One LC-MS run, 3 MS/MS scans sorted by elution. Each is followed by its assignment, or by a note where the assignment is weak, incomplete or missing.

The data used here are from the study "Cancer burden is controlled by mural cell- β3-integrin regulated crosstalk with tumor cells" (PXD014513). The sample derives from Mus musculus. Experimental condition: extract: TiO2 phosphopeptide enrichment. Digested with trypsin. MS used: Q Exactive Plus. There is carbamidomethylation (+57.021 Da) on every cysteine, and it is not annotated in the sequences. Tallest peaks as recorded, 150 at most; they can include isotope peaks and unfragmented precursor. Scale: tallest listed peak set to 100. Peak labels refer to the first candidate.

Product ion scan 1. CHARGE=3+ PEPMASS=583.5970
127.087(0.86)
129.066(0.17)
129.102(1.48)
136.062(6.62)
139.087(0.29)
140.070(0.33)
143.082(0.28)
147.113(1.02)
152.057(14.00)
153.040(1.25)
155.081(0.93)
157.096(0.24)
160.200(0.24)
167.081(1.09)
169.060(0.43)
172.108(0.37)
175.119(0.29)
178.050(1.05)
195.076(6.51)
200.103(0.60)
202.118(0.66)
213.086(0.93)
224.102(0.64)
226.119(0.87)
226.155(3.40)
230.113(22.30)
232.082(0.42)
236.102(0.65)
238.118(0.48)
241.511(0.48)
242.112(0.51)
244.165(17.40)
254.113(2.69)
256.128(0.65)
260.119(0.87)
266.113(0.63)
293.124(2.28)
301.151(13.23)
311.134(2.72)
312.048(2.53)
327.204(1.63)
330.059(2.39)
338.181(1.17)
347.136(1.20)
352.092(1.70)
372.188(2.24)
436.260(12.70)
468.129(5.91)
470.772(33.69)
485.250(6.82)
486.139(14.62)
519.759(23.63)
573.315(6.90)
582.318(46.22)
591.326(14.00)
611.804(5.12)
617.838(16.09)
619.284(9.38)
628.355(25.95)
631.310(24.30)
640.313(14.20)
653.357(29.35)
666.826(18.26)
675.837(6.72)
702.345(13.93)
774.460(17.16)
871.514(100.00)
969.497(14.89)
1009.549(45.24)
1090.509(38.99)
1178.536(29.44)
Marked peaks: 147.113 (y1 +K) | 244.165 (y2 +P) | 619.284 (y5 +PPT[+79.9663]) | 969.497 (y8 +PPR) | 485.250 (y8++) | 230.113 (b2 +TQ) | 301.151 (b3 +A) | 372.188 (b4 +A) | 129.102 (y1-H2O) | 226.155 (y2-H2O) | 327.204 (y3-H3PO4) | 774.460 (y7-H3PO4) | 871.514 (y8-H3PO4) | 436.260 (y8-H3PO4++) | 519.759 (y9-H3PO4++) | 611.804 (y11-H3PO4++) | 640.313 (y12-H3PO4++) | 675.837 (y13-H3PO4++) | 213.086 (b2-NH3) | 202.118 (a2) | 127.087 (internal-GP-CO) | 129.066 (internal-AG) | 143.082 (internal-AA) | 155.081 (internal-GP) | 172.108 (internal-QA-CO) | 200.103 (internal-QA) | 224.102 (internal-GPS-H2O) | 226.119 (internal-AGP) | 242.112 (internal-GPS) | 352.092 (internal-PSS[+79.9663])
Match: TQAAGPSS[+79.9663]PPRPPT[+79.9663]PK (almost certain, 98%)
Bond coverage: 7 of 15

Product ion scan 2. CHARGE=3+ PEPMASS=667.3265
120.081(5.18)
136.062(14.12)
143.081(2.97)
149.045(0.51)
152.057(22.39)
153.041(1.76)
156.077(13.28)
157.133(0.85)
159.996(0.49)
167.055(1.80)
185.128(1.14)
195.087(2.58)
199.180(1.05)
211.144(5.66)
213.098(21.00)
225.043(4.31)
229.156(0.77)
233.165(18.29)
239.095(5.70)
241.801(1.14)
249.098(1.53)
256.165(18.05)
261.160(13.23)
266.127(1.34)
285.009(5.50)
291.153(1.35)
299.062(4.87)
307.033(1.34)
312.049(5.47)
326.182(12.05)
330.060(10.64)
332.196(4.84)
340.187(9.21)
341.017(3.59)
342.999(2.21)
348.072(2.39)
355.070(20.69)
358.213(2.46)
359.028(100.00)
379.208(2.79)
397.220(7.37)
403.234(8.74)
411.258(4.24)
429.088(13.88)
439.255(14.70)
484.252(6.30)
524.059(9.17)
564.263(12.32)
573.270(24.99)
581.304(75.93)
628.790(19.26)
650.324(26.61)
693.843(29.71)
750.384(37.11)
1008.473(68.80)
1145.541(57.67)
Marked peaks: 156.077 (y1 +H) | 213.098 (y2 +G) | 326.182 (y3 +L) | 397.220 (y4 +A) | 484.252 (y5 +S) | 581.304 (y6 +P) | 291.153 (y6++) | 143.081 (b2 +AA) | 256.165 (b3 +L) | 403.234 (b4 +F) | 195.087 (y2-H2O) | 379.208 (y4-H2O) | 650.324 (y7-H3PO4) | 1008.473 (y10-H3PO4) | 1145.541 (y11-H3PO4) | 573.270 (y11-H3PO4++) | 693.843 (y13-H3PO4++) | 750.384 (y14-H3PO4++) | 157.133 (internal-AL-CO) | 185.128 (internal-AL) | 233.165 (internal-LF-CO) | 261.160 (internal-LF) | 266.127 (internal-QH) | 332.196 (internal-ALF) | 120.081 (imm. F)
Match: AALFLLQHTEQS[+79.9663]PSALGH (highly likely, 95%)
Bond coverage: 9 of 17

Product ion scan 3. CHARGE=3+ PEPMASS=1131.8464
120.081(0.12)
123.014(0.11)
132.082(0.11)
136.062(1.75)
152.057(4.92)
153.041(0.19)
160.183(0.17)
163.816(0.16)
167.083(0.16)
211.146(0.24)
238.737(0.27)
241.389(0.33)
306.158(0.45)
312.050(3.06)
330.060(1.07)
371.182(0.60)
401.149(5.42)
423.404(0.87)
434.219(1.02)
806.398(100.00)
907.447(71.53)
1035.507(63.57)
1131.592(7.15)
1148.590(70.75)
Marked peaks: 306.158 (y2 +MR) | 434.219 (y3 +Q) | 806.398 (y6 +PQF) | 907.447 (y7 +T) | 1035.507 (y8 +Q) | 1148.590 (y9 +L) | 401.149 (internal-PMGD) | 120.081 (imm. F)
Match: IASSSSENNFLSGS[+79.9663]PSSPMGDILQTPQFQMR (less likely, 15%) / IASSSSENNFLSGSPSS[+79.9663]PMGDILQTPQFQMR (less likely, 15%) / IASSSSENNFLSGSPS[+79.9663]SPMGDILQTPQFQMR (less likely, 5%) / another sequence or form (more likely than not, 65%)